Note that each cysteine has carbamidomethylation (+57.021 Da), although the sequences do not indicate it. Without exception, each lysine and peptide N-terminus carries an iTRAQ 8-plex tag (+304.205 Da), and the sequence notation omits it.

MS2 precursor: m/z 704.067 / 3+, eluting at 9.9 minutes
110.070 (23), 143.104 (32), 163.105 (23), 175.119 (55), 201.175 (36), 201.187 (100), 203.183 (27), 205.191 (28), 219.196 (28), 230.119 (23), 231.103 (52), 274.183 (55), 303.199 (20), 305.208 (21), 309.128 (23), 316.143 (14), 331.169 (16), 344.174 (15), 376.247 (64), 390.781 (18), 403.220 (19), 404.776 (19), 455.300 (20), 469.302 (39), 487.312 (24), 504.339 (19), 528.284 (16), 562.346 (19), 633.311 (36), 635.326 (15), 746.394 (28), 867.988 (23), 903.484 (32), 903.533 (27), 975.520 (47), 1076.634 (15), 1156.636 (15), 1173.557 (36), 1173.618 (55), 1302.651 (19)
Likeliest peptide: AKEPTTQITEEVR (very high, 99%)
Elemental formula: C77[13C]14H156N24[15N]2O30
Explained intensity: 37%
Backbone bonds with an ion: 8 of 12
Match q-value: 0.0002
Source protein: Inositol 1,4,5-trisphosphate-gated calcium channel ITPR1 (Itpr1, P29994)
Protein positions: 1901-1913
Protein's organism: Rattus norvegicus
Precursor neutral mass: 2109.179 Da
Order not fixed by the main ion series: P4-T5, T6-Q7, T9-E11
Ions assigned:
175.119 → y1 +R
274.183 → y2 +V
633.311 → y5 +TEE
746.394 → y6 +I
975.520 → y8 +TQ
1173.618 → y10 +PT
1302.651 → y11 +E
867.988 → y12++ +K
376.247 → b1 +A
404.776 → b2++ +K
469.302 → b3++ +E

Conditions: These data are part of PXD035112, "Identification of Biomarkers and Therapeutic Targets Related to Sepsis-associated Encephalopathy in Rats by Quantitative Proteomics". organism=Rattus norvegicus. Protein cleavage by trypsin. Spectra from TripleTOF 5600.